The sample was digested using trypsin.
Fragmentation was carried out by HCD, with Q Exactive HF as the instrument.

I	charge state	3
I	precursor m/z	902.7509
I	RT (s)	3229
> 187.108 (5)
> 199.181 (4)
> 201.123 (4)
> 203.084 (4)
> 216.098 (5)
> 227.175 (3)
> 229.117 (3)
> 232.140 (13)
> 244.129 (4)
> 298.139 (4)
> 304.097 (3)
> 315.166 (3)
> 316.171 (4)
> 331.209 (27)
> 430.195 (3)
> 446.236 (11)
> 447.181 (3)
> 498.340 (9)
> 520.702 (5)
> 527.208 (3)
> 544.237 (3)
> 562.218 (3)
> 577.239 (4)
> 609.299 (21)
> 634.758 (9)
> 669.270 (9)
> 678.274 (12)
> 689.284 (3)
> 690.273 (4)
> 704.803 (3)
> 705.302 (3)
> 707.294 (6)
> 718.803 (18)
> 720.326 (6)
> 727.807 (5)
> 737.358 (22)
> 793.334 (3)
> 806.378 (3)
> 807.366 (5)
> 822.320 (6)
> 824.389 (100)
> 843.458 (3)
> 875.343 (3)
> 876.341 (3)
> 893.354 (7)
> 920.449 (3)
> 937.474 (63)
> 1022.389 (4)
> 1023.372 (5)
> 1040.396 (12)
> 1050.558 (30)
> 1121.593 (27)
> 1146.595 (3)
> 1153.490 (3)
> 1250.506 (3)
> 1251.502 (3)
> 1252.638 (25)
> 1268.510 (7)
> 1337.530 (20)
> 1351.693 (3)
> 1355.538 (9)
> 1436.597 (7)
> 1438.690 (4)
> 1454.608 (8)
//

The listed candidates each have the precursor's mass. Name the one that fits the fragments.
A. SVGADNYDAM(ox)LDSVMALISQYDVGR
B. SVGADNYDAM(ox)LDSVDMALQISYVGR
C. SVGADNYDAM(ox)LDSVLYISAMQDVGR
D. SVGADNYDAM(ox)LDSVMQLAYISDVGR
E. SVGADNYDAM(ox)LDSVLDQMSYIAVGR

The answer is SVGADNYDAM(ox)LDSVMALISQYDVGR, option A. Matched b and y ions by option: 23 for A, 17 for B, 18 for C, 19 for D and 17 for E.

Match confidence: very high
Interpreted peaks: 187.108 (b2), 199.181 (internal LI-CO), 201.123 (internal IS), 203.084 (internal MA), 216.098 (internal SQ), 227.175 (internal LI), 229.117 (internal LD), 232.140 (y2), 244.129 (b3), 315.166 (b4), 316.171 (internal MAL), 331.209 (y3), 430.195 (b5), 446.236 (y4), 527.208 (b6-NH3), 544.237 (b6), 609.299 (y5), 689.284 (b7-H2O), 690.273 (b7-NH3), 707.294 (b7), 720.326 (y6-NH3), 737.358 (y6), 806.378 (y7-H2O), 807.366 (y7-NH3), 822.320 (b8), 824.389 (y7), 876.341 (b9-NH3), 920.449 (y8-NH3), 937.474 (y8), 1022.389 (b10-H2O), 1023.372 (b10-NH3), 1040.396 (b10), 1050.558 (y9), 1121.593 (y10), 1153.490 (b11), 1250.506 (b12-H2O), 1251.502 (b12-H2O 13C), 1252.638 (y11), 1268.510 (b12), 1337.530 (b13-H2O), 1351.693 (y12), 1355.538 (b13), 1436.597 (b14-H2O), 1454.608 (b14)